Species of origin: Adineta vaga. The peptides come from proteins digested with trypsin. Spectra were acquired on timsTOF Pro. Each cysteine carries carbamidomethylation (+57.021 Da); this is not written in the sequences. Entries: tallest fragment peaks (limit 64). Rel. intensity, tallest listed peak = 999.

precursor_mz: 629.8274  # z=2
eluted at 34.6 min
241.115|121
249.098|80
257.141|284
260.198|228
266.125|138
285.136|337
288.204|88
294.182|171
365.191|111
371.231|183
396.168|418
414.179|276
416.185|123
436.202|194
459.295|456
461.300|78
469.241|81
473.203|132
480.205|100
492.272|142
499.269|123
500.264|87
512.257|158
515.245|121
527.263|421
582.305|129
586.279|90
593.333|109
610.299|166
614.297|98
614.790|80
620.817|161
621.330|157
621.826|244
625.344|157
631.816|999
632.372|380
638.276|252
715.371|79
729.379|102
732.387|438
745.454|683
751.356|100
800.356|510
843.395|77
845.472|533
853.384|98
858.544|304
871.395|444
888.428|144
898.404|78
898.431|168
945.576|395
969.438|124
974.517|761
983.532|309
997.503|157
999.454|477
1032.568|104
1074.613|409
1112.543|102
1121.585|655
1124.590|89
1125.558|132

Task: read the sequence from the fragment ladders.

Precursor neutral mass is 1257.640 Da (m/z 629.8274, charge state 2+).

The y ions, taken from the C-terminus, build up from water plus a proton (19.018):
y2 260.198: +241.180 = a gap consistent with K + L/I
y4 459.295: +199.097 = a gap consistent with A + Q
y(n) 732.387: +273.092 = a gap consistent with S + W
y(n) 845.472: +113.085 = L/I
y(n) 974.517: +129.045 = E
y(n) 1121.585: +147.068 = F
The whole peptide (MH+) lies 137.06 above the last y ion, matching H

b ladder, starting at 1.007 for a proton, read from the N-terminus:
b2 285.136: +284.129 = a gap consistent with F + H
b3 414.179: +129.043 = E
b4 527.263: +113.084 = L/I
b(n) 800.356: +273.093 = a gap consistent with S + W
b(n) 871.395: +71.039 = A
b(n) 999.454: +128.059 = Q
b(n) 1112.543: +113.089 = L/I
Last b ion to whole peptide (MH+, less water): 128.09 = K

The steps fix HFEL{273.093}AQLK, where a mass stands for residues that they leave open. Leu and Ile weigh the same, so both are written L.

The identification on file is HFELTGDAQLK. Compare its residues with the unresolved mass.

273.093: TGD, 273.096 by calculation
The whole peptide comes to 1257.635 Da, against 1257.640 measured.

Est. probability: 0.99
Peaks accounted for:
260.20 y2
459.30 y4
732.39 y7
845.47 y8
974.52 y9
1121.59 y10
285.14 b2
414.18 b3
527.26 b4
800.36 b7
871.40 b8
436.20 b8(2+)
999.45 b9
1112.54 b10
371.23 y3-NH3
715.37 y7-NH3
396.17 b3-H2O
610.30 b5-H2O
853.38 b8-H2O
257.14 a2
499.27 a4
620.82 parent-H2O(2+)